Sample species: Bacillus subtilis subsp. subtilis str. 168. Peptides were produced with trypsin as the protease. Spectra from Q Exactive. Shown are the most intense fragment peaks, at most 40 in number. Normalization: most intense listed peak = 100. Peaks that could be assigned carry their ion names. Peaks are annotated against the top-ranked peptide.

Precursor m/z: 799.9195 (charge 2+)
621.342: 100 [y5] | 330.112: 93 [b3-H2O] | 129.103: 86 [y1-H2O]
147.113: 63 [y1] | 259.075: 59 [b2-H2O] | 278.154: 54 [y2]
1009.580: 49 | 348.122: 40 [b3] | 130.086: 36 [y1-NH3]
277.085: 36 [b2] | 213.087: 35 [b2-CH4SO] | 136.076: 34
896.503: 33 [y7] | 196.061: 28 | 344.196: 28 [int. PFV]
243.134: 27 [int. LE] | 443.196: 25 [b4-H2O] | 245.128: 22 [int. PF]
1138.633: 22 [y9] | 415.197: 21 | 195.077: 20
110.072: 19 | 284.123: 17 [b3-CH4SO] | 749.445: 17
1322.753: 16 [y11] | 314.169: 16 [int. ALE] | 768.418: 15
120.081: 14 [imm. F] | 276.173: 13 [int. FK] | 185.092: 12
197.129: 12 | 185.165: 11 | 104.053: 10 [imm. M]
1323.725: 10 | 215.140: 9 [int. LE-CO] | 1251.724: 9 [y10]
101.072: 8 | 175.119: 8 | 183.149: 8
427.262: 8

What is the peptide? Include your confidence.
EM[Oxidation]ALELFKPFVMK
Confidence in the match: 99%
Alternatives: none close